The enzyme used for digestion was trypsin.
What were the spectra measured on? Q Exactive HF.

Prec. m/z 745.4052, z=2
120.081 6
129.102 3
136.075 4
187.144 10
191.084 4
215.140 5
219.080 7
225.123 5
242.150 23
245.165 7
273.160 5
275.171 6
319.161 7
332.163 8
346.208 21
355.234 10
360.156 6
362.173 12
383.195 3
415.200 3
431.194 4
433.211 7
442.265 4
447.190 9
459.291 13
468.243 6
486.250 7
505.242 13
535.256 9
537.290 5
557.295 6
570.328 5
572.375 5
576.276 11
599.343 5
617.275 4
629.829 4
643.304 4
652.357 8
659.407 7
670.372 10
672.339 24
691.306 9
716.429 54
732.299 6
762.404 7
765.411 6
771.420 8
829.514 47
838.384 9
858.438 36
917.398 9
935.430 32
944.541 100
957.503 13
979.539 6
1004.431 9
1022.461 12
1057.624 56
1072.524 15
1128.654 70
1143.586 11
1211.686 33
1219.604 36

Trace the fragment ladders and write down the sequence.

The precursor m/z of 745.4052 at charge 2+ translates to a neutral mass of 1488.796 Da.

y series read C-terminus first; origin at water plus a proton (19.018):
y? 275.171: +256.153 = a gap, perhaps K + Q
y? 346.208: +71.037 = A
y? 459.291: +113.083 = L/I
y? 572.375: +113.084 = L/I
y? 659.407: +87.032 = S
y? 716.429: +57.022 = G
y? 829.514: +113.085 = L/I
y? 944.541: +115.027 = D
y? 1057.624: +113.083 = L/I
y? 1128.654: +71.030 = A
Gap between the last y ion and the whole peptide (MH+): 361.15 = an unread stretch

b series, N-terminal end first, starting from the mass of a proton (1.007):
b2 215.140: +214.133 = a gap, perhaps L/I + T
b3 362.173: +147.033 = M(+15.99)
b4 433.211: +71.038 = A

Sequence with mass gaps: {214.133}M(+15.99)ALDLGSLLA{256.153}. Leu and Ile weigh the same, so both are written L.

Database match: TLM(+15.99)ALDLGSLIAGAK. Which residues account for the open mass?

- TL: calculated 214.132, observed 214.133
- GAK: calculated 256.154, observed 256.153
Total: 1488.822 Da calculated, 1488.796 Da from the precursor.

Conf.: highly likely
Ion assignments:
129.102 → y1-H2O
187.144 → a2
191.084 → internal-M(+15.99)A-CO
215.140 → b2
219.080 → internal-M(+15.99)A
242.150 → internal-IAG
275.171 → y3
332.163 → internal-LM(+15.99)A
346.208 → y4
355.234 → internal-LIAG
362.173 → b3
415.200 → b4-H2O
433.211 → b4
442.265 → y5-NH3
447.190 → internal-M(+15.99)ALD
459.291 → y5
572.375 → y6
659.407 → y7
716.429 → y8
829.514 → y9
944.541 → y10
1057.624 → y11
1128.654 → y12